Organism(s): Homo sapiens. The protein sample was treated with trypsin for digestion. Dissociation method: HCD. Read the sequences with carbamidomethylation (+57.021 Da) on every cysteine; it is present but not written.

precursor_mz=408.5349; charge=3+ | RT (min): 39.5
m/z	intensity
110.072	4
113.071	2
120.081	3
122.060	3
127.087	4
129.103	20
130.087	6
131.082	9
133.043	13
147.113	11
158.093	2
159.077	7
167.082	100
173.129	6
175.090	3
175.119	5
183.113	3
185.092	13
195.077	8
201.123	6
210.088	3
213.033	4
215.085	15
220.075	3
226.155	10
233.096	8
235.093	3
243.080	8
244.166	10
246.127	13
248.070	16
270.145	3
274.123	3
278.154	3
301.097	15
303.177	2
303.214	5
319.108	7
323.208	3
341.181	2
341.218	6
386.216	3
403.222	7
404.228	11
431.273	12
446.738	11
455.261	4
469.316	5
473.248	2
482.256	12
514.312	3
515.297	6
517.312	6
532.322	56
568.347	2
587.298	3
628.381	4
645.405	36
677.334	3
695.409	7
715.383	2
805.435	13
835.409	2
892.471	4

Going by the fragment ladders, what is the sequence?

The neutral mass calculated from the precursor m/z 408.5349 and charge 3+ is 1222.583 Da.

y series | from C-terminus | start H2O + H+ (19.018):
y1 147.113: +128.095 = K
y2 303.214: +156.101 = R
y3 431.273: +128.059 = Q
y4 532.322: +101.049 = T
y5 645.405: +113.083 = L/I
y6 805.435: +160.030 = C(+57.02)
y7 892.471: +87.036 = S
Beyond the last y ion, up to the whole peptide (MH+): 331.12 = an unassigned stretch

From these steps alone: (331.12 Da)SCLTQRK. L = Leu or Ile.

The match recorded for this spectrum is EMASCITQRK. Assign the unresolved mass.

331.12: EMA, 331.120 by calculation
Its calculated mass is 1222.580 Da, and the precursor gives 1222.583.

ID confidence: 99%
Matched peaks: y1-H2O+ = 129.103; y1-NH3+ = 130.087; imm. C(cam) = 133.043; y1+ = 147.113; a2+ = 233.096; b2-H2O+ = 243.080; internal-ASC-H2O = 301.097; y2+ = 303.214; internal-ASC = 319.108; y5++ = 323.208; internal-TQR = 386.216; y6++ = 403.222; y3+ = 431.273; y7++ = 446.738; y8-H2O++ = 473.248; y8++ = 482.256; y4-H2O+ = 514.312; y4-NH3+ = 515.297; y4+ = 532.322; y5-NH3+ = 628.381; y5+ = 645.405; y6+ = 805.435; y7+ = 892.471